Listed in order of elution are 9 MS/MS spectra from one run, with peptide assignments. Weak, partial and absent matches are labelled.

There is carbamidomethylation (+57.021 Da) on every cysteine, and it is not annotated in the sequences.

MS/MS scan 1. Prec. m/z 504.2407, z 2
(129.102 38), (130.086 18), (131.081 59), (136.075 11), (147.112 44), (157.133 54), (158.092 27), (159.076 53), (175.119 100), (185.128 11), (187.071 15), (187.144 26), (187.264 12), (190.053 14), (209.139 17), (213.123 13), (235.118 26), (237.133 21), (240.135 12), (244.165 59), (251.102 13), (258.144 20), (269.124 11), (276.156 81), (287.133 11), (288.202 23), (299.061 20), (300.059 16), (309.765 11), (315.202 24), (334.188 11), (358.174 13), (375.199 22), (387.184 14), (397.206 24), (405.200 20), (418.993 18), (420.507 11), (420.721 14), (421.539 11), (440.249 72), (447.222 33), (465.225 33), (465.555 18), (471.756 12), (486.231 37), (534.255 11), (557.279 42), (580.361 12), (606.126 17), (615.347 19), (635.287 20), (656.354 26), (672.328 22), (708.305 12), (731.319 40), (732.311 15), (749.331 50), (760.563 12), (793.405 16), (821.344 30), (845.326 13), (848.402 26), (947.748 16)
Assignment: SAVNTEEEK at M+1
Confidence: 99%
Could also be: none found
Ion assignments: y1-H2O = 129.102, y1-NH3 = 130.086, a2 = 131.081, y1 = 147.112, b2 = 159.076, b3-H2O = 240.135, b3 = 258.144, y2 = 276.156, y3-H2O = 387.184, y3 = 405.200, y5 = 635.287, b7 = 731.319, y6 = 749.331, y7 = 848.402

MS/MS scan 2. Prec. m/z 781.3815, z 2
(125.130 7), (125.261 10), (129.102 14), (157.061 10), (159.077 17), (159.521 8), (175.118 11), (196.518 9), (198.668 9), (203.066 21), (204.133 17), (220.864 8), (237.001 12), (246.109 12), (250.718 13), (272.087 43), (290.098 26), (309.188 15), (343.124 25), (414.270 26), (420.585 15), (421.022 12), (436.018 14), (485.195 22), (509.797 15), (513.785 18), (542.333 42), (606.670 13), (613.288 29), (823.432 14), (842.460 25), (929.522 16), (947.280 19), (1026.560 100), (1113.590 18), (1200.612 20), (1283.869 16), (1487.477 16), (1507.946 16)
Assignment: SDSASSPSGGADKPLKG at M+1
Confidence: 99%
Could also be: none found
Ion assignments: internal SA = 159.077, b2 = 203.066, y2 = 204.133, internal SAS = 246.109, b3-H2O = 272.087, b3 = 290.098, b4-H2O = 343.124, y4 = 414.270, internal PSGGAD = 485.195, y11^2 = 513.785, y9 = 842.460, y10 = 929.522, y11 = 1026.560, y12 = 1113.590, y13 = 1200.612

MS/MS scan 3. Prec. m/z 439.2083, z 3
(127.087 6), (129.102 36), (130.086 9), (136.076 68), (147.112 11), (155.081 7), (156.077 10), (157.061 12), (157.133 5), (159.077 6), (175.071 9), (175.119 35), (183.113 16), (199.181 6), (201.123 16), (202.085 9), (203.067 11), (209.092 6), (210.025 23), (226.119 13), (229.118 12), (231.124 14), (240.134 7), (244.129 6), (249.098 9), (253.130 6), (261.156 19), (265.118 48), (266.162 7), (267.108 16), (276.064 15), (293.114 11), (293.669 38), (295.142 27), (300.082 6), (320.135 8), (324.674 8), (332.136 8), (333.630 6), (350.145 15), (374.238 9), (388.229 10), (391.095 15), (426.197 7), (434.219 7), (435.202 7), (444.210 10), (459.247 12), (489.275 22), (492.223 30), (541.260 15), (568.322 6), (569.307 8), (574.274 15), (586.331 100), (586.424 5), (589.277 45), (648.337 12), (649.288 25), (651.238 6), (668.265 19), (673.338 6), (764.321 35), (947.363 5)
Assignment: GEKEPPSPGMER at M+2
Confidence: 90%
Could also be: none found
Ion assignments: a2 = 159.077, y1 = 175.119, y5^2 = 295.142, b4-H2O = 426.197, y3 = 435.202, b4 = 444.210, y4 = 492.223, b5 = 541.260, y5 = 589.277

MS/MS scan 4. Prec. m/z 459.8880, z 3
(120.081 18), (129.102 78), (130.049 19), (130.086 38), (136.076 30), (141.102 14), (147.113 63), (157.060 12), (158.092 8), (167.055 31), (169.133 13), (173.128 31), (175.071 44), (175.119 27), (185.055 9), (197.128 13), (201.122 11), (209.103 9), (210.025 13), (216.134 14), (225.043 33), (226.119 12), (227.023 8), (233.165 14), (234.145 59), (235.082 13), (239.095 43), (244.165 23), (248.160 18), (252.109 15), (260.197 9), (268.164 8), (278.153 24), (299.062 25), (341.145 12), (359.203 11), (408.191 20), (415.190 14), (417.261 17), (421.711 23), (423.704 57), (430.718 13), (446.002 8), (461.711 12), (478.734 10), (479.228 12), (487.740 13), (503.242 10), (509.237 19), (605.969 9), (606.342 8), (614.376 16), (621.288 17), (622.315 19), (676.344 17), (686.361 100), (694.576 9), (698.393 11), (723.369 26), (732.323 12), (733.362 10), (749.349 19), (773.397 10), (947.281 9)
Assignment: DSTVNHTLTCTK at M+1
Confidence: 99%
Could also be: none found
Ion assignments: y1-H2O = 129.102, y1-NH3 = 130.086, y1 = 147.113, a2 = 175.071, b2-H2O = 185.055, y2 = 248.160, y3 = 408.191, y7-H2O^2 = 421.711, y7^2 = 430.718, y8-H2O^2 = 478.734, y8-NH3^2 = 479.228, y8^2 = 487.740, y4 = 509.237, y5 = 622.315, y6 = 723.369

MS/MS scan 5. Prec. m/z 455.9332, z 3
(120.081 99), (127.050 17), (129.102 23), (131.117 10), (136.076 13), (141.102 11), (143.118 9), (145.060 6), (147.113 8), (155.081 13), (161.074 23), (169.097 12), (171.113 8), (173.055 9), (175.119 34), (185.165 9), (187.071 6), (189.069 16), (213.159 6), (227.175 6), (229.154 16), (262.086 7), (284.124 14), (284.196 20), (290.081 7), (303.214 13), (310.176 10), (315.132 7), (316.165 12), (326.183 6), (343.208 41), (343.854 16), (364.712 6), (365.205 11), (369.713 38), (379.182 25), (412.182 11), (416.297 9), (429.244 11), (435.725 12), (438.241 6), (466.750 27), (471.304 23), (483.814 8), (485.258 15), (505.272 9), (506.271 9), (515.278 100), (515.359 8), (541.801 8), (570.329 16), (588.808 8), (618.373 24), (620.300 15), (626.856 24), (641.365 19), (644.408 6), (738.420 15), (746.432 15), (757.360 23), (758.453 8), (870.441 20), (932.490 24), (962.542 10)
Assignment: LGLLVLHDSDRK
Confidence: 99%
Could also be: none found
Ion assignments: y1-H2O = 129.102, a2 = 143.118, y1 = 147.113, b2 = 171.113, b3 = 284.196, y2 = 303.214, y6^2 = 379.182, y7^2 = 435.725, y8^2 = 485.258, y4 = 505.272, y9^2 = 541.801, y5 = 620.300, y11^2 = 626.856, y6 = 757.360, y7 = 870.441

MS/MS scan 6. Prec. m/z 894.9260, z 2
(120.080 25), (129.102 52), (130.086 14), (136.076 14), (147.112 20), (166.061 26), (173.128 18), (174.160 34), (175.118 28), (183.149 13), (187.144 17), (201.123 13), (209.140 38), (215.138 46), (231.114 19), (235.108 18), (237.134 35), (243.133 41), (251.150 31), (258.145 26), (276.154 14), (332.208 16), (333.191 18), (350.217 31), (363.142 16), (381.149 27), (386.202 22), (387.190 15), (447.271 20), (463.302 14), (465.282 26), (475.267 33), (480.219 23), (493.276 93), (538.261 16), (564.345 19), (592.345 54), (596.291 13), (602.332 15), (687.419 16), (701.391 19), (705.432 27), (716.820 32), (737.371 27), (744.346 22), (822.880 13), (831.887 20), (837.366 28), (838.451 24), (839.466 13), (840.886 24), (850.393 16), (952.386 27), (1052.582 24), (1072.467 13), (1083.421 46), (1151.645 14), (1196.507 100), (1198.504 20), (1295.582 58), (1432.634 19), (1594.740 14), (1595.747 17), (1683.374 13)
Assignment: EIIHVLMDCCLQEK at M+1
Confidence: 99%
Could also be: none found
Ion assignments: y1-H2O = 129.102, y1-NH3 = 130.086, y1 = 147.112, internal HV-CO = 209.140, a2 = 215.138, internal HV = 237.134, b2 = 243.133, internal IH = 251.150, y2-H2O = 258.145, y2 = 276.154, internal IHV = 350.217, y3-H2O = 386.202, y3-NH3 = 387.190, internal IIHV = 463.302, a4 = 465.282, b4-H2O = 475.267, b4 = 493.276, a5 = 564.345, b5 = 592.345, b6-H2O = 687.419, b6 = 705.432, y11^2 = 716.820, y6 = 837.366, y7 = 952.386, y8 = 1083.421, y9 = 1196.507, y10 = 1295.582, y11 = 1432.634

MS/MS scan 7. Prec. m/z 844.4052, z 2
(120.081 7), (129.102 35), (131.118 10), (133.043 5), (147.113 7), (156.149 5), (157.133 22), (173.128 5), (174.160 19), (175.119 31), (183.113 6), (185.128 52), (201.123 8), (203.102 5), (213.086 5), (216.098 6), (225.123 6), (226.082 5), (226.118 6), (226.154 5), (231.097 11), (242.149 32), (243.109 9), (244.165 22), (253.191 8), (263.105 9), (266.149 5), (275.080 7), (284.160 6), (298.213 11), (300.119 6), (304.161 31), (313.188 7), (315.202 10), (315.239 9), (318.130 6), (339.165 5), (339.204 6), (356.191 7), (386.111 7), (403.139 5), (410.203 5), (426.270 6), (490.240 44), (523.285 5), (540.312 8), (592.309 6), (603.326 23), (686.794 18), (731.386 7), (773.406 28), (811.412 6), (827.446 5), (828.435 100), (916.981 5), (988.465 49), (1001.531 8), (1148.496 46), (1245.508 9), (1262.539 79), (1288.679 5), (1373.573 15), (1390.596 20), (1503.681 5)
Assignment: LALQNCCPQLWQ(+0.98)R
Confidence: 99%
Could also be: none found
Ion assignments: imm. C(cam) = 133.043, a2 = 157.133, y1 = 175.119, b2 = 185.128, internal PQ = 226.118, internal LQ = 242.149, internal QN = 243.109, internal NC = 275.080, b3 = 298.213, y2 = 304.161, internal ALQ = 313.188, internal PQL = 339.204, internal LQN = 356.191, internal QNC = 403.139, b4 = 426.270, y3 = 490.240, b5-NH3 = 523.285, b5 = 540.312, y4 = 603.326, y5 = 731.386, y6-NH3 = 811.412, y6 = 828.435, y7 = 988.465, y8 = 1148.496, y9-NH3 = 1245.508, y9 = 1262.539, y10-NH3 = 1373.573, y10 = 1390.596, y11 = 1503.681

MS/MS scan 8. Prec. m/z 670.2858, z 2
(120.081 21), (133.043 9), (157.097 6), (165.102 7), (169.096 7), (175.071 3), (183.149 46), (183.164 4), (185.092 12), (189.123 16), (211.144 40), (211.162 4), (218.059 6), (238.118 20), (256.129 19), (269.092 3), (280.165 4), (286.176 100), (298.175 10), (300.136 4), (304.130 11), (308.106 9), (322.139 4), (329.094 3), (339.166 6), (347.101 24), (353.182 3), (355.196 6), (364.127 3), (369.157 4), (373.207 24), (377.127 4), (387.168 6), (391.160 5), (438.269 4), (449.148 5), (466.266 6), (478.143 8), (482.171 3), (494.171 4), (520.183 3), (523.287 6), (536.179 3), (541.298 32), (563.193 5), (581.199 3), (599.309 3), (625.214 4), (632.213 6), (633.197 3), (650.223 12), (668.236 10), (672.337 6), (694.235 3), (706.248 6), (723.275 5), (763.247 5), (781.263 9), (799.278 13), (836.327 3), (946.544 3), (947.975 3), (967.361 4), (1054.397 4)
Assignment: SSFCGEMPASPLG
Confidence: 99%
Could also be: none found
Ion assignments: imm. F = 120.081, imm. C(cam) = 133.043, internal SP-CO = 157.097, internal PA = 169.096, b2 = 175.071, internal PL-CO = 183.149, internal SP = 185.092, y2 = 189.123, internal PL = 211.144, internal CG = 218.059, internal PAS-H2O = 238.118, internal PAS = 256.129, internal SPL-H2O = 280.165, y3 = 286.176, internal SPL = 298.175, internal MPA = 300.136, b3-H2O = 304.130, internal FC = 308.106, b3 = 322.139, internal CGE-H2O = 329.094, internal CGE = 347.101, internal PASP = 353.182, y4-H2O = 355.196, y4 = 373.207, internal MPAS = 387.168, internal PASPL = 466.266, internal CGEM = 478.143, b4 = 482.171, internal FCGE = 494.171, y6-H2O = 523.287, y6 = 541.298, b6-H2O = 650.223, b6 = 668.236, y7 = 672.337, b7-H2O = 781.263, b7 = 799.278, b9 = 967.361, b10 = 1054.397

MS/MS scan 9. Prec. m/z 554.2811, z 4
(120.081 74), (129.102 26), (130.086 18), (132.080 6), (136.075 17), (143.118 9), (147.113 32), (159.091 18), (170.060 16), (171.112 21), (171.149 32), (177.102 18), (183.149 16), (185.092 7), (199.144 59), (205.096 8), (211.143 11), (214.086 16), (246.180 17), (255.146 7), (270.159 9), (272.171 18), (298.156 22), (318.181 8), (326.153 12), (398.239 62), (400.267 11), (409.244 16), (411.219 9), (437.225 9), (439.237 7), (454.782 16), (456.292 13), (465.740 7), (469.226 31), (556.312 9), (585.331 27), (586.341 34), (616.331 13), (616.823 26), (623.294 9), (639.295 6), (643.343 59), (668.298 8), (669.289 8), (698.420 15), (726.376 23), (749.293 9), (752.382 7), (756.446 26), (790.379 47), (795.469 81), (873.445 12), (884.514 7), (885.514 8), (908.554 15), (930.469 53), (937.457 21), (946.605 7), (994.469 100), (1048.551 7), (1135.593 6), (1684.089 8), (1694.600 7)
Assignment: WKPPMIDNPSYQ(+0.98)GIWKPR
Confidence: 65%
Could also be: WKPPMIDN(+0.98)PSYQGIWKPR (prob. 10%); something else (prob. 25%)
The doubt is over which residue is modified.
Ion assignments for the leading candidate: imm. Y = 136.075, imm. W = 159.091, b4^2 = 255.146, y2 = 272.171, b2-NH3 = 298.156, y3 = 400.267, y4 = 586.341, y10^2 = 616.823, b5-NH3 = 623.294, y6 = 756.446, y8 = 1048.551, y9 = 1135.593

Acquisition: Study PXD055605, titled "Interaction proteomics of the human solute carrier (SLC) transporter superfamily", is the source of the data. The sample is from Homo sapiens. Conditions of this sample: strain: HEK 293 Jump In T-REx; material: cells; genotype: overexpression of strep-HA-tagged SLC15A3; treatment: doxycycline induction; dose: 1 µg/mL doxycycline; time: 24 h induction; medium: high-glucose DMEM with 10% FBS; extract: StrepTactin affinity purification. Proteins were proteolysed with trypsin. The mass spectrometer used was Q Exactive, with HCD as the fragmentation method.